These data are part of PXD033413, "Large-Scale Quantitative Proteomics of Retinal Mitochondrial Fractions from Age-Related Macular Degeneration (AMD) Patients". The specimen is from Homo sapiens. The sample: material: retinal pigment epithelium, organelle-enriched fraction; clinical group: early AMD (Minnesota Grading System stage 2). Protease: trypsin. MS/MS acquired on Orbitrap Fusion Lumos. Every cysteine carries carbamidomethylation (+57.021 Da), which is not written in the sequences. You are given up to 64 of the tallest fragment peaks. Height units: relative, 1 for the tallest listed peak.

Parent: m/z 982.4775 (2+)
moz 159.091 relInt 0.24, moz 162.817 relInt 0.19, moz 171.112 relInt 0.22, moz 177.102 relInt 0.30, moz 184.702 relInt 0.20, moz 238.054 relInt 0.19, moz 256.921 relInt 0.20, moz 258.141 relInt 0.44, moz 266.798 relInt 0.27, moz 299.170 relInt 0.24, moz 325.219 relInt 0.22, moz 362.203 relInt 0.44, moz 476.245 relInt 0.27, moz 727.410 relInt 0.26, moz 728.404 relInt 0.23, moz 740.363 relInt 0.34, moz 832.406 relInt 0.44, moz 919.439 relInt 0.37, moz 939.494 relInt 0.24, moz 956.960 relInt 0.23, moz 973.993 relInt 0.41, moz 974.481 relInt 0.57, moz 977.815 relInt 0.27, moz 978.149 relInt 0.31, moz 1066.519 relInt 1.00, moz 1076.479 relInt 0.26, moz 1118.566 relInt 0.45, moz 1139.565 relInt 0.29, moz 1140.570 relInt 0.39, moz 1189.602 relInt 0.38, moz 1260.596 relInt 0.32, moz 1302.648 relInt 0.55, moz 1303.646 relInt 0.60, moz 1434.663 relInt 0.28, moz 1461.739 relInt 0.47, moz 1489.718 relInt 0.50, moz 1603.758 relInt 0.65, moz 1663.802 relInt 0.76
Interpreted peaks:
mz,ion
362.20,y_3+ +SQK
476.25,y_4+ +N
171.11,b_2+ +AV
727.41,b_7+
939.49,b_9+ +PD
1139.57,b_11+ +AE
1302.65,b_12+ +Y
258.14,y_2-NH3+
159.09,immonium W
1140.57,b_11+ isotope
1303.65,b_12+ isotope
Suggested sequence: AVTELGRPDAEYWNSQK - 90%
Molecular formula: C86H130N24O29
Calculated monoisotopic mass: 1962.9436 Da
Precursor mass error: -1.6 ppm
Matched intensity: 28%
Backbone bonds with an ion: 7 of 16
Measured neutral mass: 1962.940 Da